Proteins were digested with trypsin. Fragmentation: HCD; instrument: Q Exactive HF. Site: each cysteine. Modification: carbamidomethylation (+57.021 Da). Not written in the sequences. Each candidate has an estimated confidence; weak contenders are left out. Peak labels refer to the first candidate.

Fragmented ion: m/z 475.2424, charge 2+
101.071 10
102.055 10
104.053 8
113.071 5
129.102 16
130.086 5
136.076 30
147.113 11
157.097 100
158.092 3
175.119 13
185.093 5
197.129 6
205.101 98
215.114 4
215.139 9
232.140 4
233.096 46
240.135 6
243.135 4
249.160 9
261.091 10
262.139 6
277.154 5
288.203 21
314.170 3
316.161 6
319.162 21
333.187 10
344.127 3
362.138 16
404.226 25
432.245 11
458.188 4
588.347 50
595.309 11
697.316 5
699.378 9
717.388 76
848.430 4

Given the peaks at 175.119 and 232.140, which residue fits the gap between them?
The two peaks differ by 57.021; this matches glycine (G), residue mass 57.021.

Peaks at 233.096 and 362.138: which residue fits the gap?
Taking the difference yields 129.042, in agreement with glutamate (E), residue mass 129.043.

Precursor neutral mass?
Neutral mass = 2 × (m/z − 1.00728) = 948.470 Da.

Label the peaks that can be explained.
175.119 y1, 232.140 y2, 333.187 y3, 404.226 y4, 588.347 y6, 717.388 y7, 848.430 y8, 233.096 b2, 362.138 b3, 158.092 y1-NH3, 215.114 y2-NH3, 316.161 y3-NH3, 699.378 y7-H2O, 344.127 b3-H2O, 205.101 a2, 215.139 internal-EL-CO, 243.135 internal-EL, 261.091 internal-ME, 314.170 internal-ELA, 102.055 Imm-E, 104.053 Imm-M

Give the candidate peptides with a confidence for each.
{"TMELAATGR": "99%"}

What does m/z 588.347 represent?
m/z 588.347 is due to y6, that is, the last 6 residues (LAATGR), charge 1+.

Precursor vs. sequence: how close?
The calculated m/z is 475.2422, so the error is +0.4 ppm.

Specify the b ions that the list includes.
b2 and b3.

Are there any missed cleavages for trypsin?
None.